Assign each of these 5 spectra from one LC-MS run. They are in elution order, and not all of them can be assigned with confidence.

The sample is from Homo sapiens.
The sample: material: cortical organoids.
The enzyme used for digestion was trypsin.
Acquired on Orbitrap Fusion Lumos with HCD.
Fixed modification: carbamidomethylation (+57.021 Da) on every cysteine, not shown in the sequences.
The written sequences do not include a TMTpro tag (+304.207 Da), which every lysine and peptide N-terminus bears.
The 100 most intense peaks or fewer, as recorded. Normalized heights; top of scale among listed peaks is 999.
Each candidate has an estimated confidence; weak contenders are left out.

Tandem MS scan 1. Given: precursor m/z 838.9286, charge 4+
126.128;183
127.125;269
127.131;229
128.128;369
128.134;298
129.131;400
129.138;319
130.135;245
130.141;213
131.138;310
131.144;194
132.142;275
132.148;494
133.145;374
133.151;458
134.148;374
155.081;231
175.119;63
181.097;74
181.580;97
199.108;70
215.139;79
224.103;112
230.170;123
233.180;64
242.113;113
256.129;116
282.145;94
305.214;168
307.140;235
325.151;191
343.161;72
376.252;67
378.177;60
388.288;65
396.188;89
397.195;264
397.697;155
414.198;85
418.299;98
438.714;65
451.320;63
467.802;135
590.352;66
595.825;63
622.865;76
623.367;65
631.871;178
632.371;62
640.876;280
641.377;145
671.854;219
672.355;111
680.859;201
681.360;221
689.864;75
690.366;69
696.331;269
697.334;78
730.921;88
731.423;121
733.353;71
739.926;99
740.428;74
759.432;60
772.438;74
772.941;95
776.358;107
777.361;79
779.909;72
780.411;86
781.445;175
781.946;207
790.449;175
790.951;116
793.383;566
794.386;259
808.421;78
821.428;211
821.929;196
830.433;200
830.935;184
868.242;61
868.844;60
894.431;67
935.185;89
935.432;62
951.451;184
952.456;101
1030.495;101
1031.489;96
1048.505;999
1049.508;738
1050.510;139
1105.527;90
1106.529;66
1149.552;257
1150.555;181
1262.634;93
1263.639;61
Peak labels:
175.119 → y1 +R
696.331 → y6
793.383 → y7 +P
397.195 → y7++
894.431 → y8 +T
951.451 → y9 +G
1048.505 → y10 +P
1149.552 → y11 +T
1262.634 → y12 +I
376.252 → b1 +A
595.825 → b6++
689.864 → b8++ +ST
776.358 → y7-NH3
438.714 → y8-H2O++
1030.495 → y10-H2O
467.802 → b4-H3PO4++
590.352 → b7-H3PO4++
640.876 → b8-H3PO4++
680.859 → b8-H2O++
739.926 → b10-H3PO4++
779.909 → b10-H2O++
790.449 → b11-H3PO4++
830.433 → b11-H2O++
155.081 → internal-PG
181.097 → internal-TP-H2O
199.108 → internal-TP
215.139 → internal-IT
224.103 → internal-PGS-H2O
242.113 → internal-PGS
256.129 → internal-TPG
282.145 → internal-PPS
343.161 → internal-TPGS
414.198 → internal-PGSTA
305.214 → whole tag
126.128 → reporter
127.125 → reporter
127.131 → reporter
128.128 → reporter
128.134 → reporter
129.131 → reporter
129.138 → reporter
130.135 → reporter
130.141 → reporter
131.138 → reporter
131.144 → reporter
132.142 → reporter
132.148 → reporter
133.145 → reporter
133.151 → reporter
134.148 → reporter
397.697 → y7++ isotope
641.377 → b8-H3PO4++ isotope
681.360 → b8-H2O++ isotope
690.366 → b8++ isotope
697.334 → y6 isotope
740.428 → b10-H3PO4++ isotope
777.361 → y7-NH3 isotope
780.411 → b10-H2O++ isotope
790.951 → b11-H3PO4++ isotope
794.386 → y7 isotope
830.935 → b11-H2O++ isotope
952.456 → y9 isotope
1049.508 → y10 isotope
1050.510 → y10 2nd isotope
1150.555 → y11 isotope
1263.639 → y12 isotope
Possible peptides:
* AGKS[+79.9663]GTSTPTTPGSTAITPGTPPSYSSR (strong, 90%)
* AGKSGT[+79.9663]STPTTPGSTAITPGTPPSYSSR (very weak, 5%)
The site of the modification is ambiguous.
Precursor error: +0.2 ppm | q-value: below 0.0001 | Protein: Microtubule-associated protein 2 (MAP2, P11137) | Protein's organism: Homo sapiens | Neutral mass: 3351.685 Da | Order taken from the database: G2-T6, S7-T8, P9-A16, P23-S27

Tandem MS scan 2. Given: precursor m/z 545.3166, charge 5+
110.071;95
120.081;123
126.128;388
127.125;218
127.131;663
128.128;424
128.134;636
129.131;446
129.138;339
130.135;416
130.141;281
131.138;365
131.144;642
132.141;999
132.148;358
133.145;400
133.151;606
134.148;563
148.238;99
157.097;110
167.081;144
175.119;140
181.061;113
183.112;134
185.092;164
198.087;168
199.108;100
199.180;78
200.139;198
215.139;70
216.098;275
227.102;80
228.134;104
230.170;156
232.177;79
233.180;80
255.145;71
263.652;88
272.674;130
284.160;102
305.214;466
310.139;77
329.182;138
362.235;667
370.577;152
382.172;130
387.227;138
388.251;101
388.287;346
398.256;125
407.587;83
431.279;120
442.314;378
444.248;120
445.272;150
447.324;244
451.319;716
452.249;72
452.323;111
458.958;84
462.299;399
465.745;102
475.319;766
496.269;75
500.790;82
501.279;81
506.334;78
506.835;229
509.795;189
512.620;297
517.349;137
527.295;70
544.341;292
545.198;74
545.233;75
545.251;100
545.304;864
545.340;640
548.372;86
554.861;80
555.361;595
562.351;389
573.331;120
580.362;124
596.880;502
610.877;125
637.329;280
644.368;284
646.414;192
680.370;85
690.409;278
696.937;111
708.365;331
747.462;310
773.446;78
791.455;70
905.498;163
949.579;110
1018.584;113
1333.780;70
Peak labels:
451.319 → y1 +K
442.314 → y2++ +K
506.835 → y3++ +E
555.361 → y4++ +P
370.577 → y4+++
362.235 → b1 +G
475.319 → b2 +I
562.351 → b3 +S
690.409 → b4 +Q
791.455 → b5 +T
905.498 → b6 +N
1018.584 → b7 +L
596.880 → y5-H3PO4++
646.414 → y6-H3PO4++
696.937 → y7-H3PO4++
747.462 → y8-H3PO4++
773.446 → b5-H2O
447.324 → a2
329.182 → internal-ISQ
305.214 → whole tag
126.128 → reporter
127.125 → reporter
127.131 → reporter
128.128 → reporter
128.134 → reporter
129.131 → reporter
129.138 → reporter
130.135 → reporter
130.141 → reporter
131.138 → reporter
131.144 → reporter
132.141 → reporter
132.148 → reporter
133.145 → reporter
133.151 → reporter
134.148 → reporter
452.323 → y1 isotope
Possible peptides:
* GISQTNLITTVT[+79.9663]PEKK (very strong, 99%)
Precursor error: -1.2 ppm | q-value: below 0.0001 | Protein: Band 4.1-like protein 3 (EPB41L3, Q9Y2J2) | Protein's organism: Homo sapiens | Neutral mass: 2721.547 Da | Order taken from the database: I8-T12

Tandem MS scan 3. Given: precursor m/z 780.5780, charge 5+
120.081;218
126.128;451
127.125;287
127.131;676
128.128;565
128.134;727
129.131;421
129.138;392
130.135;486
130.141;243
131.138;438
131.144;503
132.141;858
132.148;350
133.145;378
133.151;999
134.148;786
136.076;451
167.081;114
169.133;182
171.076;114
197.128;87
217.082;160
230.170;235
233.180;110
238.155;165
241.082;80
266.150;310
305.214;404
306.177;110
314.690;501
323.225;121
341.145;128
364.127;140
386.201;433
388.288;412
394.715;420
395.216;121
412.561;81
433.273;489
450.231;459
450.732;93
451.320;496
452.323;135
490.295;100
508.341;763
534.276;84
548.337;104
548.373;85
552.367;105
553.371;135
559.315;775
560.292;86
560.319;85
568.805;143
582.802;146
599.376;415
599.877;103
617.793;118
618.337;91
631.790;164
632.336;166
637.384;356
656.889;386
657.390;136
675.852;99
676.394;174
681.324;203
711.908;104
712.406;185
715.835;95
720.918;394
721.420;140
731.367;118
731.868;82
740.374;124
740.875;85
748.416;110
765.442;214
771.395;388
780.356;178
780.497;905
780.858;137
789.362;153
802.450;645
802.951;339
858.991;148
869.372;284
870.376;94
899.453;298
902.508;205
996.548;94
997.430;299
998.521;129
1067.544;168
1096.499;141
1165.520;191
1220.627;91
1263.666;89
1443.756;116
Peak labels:
451.320 → y1 +K
508.341 → y2 +G
637.384 → y3 +E
765.442 → y4 +Q
599.376 → y5++ +K
656.889 → y6++ +D
720.918 → y7++ +Q
802.450 → y8++ +Y
858.991 → y9++ +L
902.508 → y10++ +S
996.548 → y12++ +ST
1220.627 → y16++
433.273 → b1 +Q
490.295 → b2 +G
869.372 → b5 +S[+79.9663]PD
997.430 → b6 +Q
1096.499 → b7 +V
748.416 → y4-NH3
711.908 → y7-H2O++
712.406 → y7-NH3++
559.315 → b3-H3PO4
771.395 → b5-H3PO4
899.453 → b6-H3PO4
998.521 → b7-H3PO4
1165.520 → b8-H3PO4
169.133 → internal-PV-CO
197.128 → internal-PV
217.082 → internal-SE
341.145 → internal-PDQ
364.127 → internal-VS[+79.9663]P
548.337 → internal-DK
676.394 → internal-QDK
136.076 → imm Y
305.214 → whole tag
126.128 → reporter
127.125 → reporter
127.131 → reporter
128.128 → reporter
128.134 → reporter
129.131 → reporter
129.138 → reporter
130.135 → reporter
130.141 → reporter
131.138 → reporter
131.144 → reporter
132.141 → reporter
132.148 → reporter
133.145 → reporter
133.151 → reporter
134.148 → reporter
452.323 → y1 isotope
560.319 → b3-H3PO4 isotope
599.877 → y5++ isotope
657.390 → y6++ isotope
721.420 → y7++ isotope
802.951 → y8++ isotope
870.376 → b5 isotope
Possible peptides:
* QGS[+79.9663]PDQVS[+79.9663]PVSEMTSTSLYQDKQEGK (very strong, 99%)
Precursor error: -0.8 ppm | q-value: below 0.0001 | Protein: Microtubule-associated protein 1B (MAP1B, P46821) | Protein's organism: Homo sapiens | Neutral mass: 3897.854 Da | Order taken from the database: S3-D5, S8-V10, S11-T14, S15-T16

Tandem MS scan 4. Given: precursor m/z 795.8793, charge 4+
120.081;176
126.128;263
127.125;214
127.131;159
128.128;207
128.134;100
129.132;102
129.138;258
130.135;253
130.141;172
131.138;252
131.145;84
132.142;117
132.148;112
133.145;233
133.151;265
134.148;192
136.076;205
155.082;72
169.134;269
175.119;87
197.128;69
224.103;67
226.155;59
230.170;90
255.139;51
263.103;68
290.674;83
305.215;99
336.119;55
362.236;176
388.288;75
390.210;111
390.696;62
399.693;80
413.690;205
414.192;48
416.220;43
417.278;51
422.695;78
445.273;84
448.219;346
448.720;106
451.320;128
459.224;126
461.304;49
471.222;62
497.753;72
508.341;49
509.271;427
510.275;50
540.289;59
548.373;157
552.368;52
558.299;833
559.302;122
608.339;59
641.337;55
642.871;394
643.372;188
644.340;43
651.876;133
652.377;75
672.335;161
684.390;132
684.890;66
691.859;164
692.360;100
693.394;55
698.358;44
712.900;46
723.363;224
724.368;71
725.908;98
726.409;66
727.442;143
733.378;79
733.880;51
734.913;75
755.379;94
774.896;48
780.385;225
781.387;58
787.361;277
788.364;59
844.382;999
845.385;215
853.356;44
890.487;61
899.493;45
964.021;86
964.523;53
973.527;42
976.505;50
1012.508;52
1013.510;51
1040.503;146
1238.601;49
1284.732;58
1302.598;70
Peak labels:
175.119 → y1 +R
390.210 → y4 +GSA
558.299 → y6 +PA
853.356 → y9 +GGT[+79.9663]
691.859 → y11++ +PK
362.236 → b1 +G
509.271 → b2 +M[+15.9949]
672.335 → b3 +Y
787.361 → b4 +D
844.382 → b5 +G
1040.503 → b7 +PV
1302.598 → b9 +FD
540.289 → y6-H2O
641.337 → y7-H3PO4
698.358 → y8-H3PO4
755.379 → y9-H3PO4
1284.732 → y11-H3PO4
642.871 → y11-H3PO4++
733.378 → y12-H3PO4++
445.273 → b2-CH4SO
608.339 → b3-CH4SO
723.363 → b4-CH4SO
780.385 → b5-CH4SO
976.505 → b7-CH4SO
1238.601 → b9-CH4SO
644.340 → a3
1012.508 → a7
155.082 → internal-GP
169.134 → internal-PV-CO
197.128 → internal-PV
263.103 → internal-FD
336.119 → internal-YDG
459.224 → internal-PVFD
120.081 → imm F
136.076 → imm Y
305.215 → whole tag
126.128 → reporter
127.125 → reporter
127.131 → reporter
128.128 → reporter
128.134 → reporter
129.132 → reporter
129.138 → reporter
130.135 → reporter
130.141 → reporter
131.138 → reporter
131.145 → reporter
132.142 → reporter
132.148 → reporter
133.145 → reporter
133.151 → reporter
134.148 → reporter
510.275 → b2 isotope
559.302 → y6 isotope
643.372 → y11-H3PO4++ isotope
692.360 → y11++ isotope
724.368 → b4-CH4SO isotope
733.880 → y12-H3PO4++ isotope
781.387 → b5-CH4SO isotope
788.364 → b4 isotope
845.385 → b5 isotope
1013.510 → a7 isotope
Possible peptides:
* GM[+15.9949]YDGPVFDLTTT[+79.9663]PKGGT[+79.9663]PAGSAR (moderate, 65%)
* GM[+15.9949]YDGPVFDLT[+79.9663]TTPKGGT[+79.9663]PAGSAR (very weak, 20%)
* GM[+15.9949]YDGPVFDLTT[+79.9663]TPKGGT[+79.9663]PAGSAR (very weak, 15%)
The site of the modification is ambiguous.
Protein: Dihydropyrimidinase-related protein 3 (DPYSL3, Q14195) | Protein's organism: Homo sapiens | Neutral mass: 3179.488 Da

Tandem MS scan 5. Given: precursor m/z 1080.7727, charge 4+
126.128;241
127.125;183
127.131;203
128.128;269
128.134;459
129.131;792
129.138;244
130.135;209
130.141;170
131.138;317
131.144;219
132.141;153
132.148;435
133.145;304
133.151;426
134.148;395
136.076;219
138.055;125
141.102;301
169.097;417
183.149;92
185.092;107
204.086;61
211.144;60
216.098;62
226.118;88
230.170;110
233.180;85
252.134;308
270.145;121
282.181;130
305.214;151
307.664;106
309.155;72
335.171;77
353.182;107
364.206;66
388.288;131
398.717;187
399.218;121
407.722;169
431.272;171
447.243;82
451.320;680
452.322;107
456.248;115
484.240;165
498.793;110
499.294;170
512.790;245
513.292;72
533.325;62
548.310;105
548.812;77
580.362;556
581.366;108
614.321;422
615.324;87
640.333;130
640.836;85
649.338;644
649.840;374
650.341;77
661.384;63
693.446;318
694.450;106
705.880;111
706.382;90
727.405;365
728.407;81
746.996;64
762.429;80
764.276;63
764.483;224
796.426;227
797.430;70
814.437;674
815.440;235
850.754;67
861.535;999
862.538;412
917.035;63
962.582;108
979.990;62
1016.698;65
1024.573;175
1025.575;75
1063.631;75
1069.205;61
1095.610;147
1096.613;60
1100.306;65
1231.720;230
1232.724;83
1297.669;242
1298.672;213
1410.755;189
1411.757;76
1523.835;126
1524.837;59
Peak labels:
451.320 → y1 +K
580.362 → y2 +E
693.446 → y3 +L
764.483 → y4 +A
861.535 → y5 +P
431.272 → y5++
962.582 → y6 +T
1063.631 → y7 +T
1231.720 → y9 +PA
499.294 → b2 +GH
614.321 → b3 +D
307.664 → b3++
727.405 → b4 +L
364.206 → b4++
814.437 → b5 +S
407.722 → b5++
456.248 → b6++ +P
1024.573 → b7 +L
512.790 → b7++
1095.610 → b8 +A
548.310 → b8++
1297.669 → b10 +SD
649.338 → b10++
1410.755 → b11 +I
705.880 → b11++
1523.835 → b12 +L
762.429 → b12++
796.426 → b5-H2O
398.717 → b5-H2O++
447.243 → b6-H2O++
640.333 → b10-H2O++
141.102 → internal-PA-CO
169.097 → internal-PA
183.149 → internal-PL-CO
185.092 → internal-SP
211.144 → internal-PL
216.098 → internal-TN
252.134 → internal-PAT-H2O
270.145 → internal-PAT
282.181 → internal-PLA
484.240 → internal-PLASD
136.076 → imm Y
305.214 → whole tag
126.128 → reporter
127.125 → reporter
127.131 → reporter
128.128 → reporter
128.134 → reporter
129.131 → reporter
129.138 → reporter
130.135 → reporter
130.141 → reporter
131.138 → reporter
131.144 → reporter
132.141 → reporter
132.148 → reporter
133.145 → reporter
133.151 → reporter
134.148 → reporter
399.218 → b5-H2O++ isotope
452.322 → y1 isotope
513.292 → b7++ isotope
548.812 → b8++ isotope
581.366 → y2 isotope
615.324 → b3 isotope
640.836 → b10-H2O++ isotope
649.840 → b10++ isotope
650.341 → b10++ 2nd isotope
694.450 → y3 isotope
706.382 → b11++ isotope
728.407 → b4 isotope
797.430 → b5-H2O isotope
815.440 → b5 isotope
862.538 → y5 isotope
1025.575 → b7 isotope
1096.613 → b8 isotope
1232.724 → y9 isotope
1298.672 → b10 isotope
1411.757 → b11 isotope
1524.837 → b12 isotope
Possible peptides:
* GHDLSPLASDILTNTSGS[+79.9663]MDEGDDYLPATTPALEK (very weak, 30%)
* GHDLSPLASDILTNTS[+79.9663]GSMDEGDDYLPATTPALEK (very weak, 30%)
* GHDLSPLASDILTNT[+79.9663]SGSMDEGDDYLPATTPALEK (very weak, 20%)
* GHDLSPLASDILT[+79.9663]NTSGSMDEGDDYLPATTPALEK (very weak, 10%)
The site of the modification is ambiguous.
Protein: Microtubule-associated protein 2 (MAP2, P11137) | Protein's organism: Homo sapiens | Neutral mass: 4319.062 Da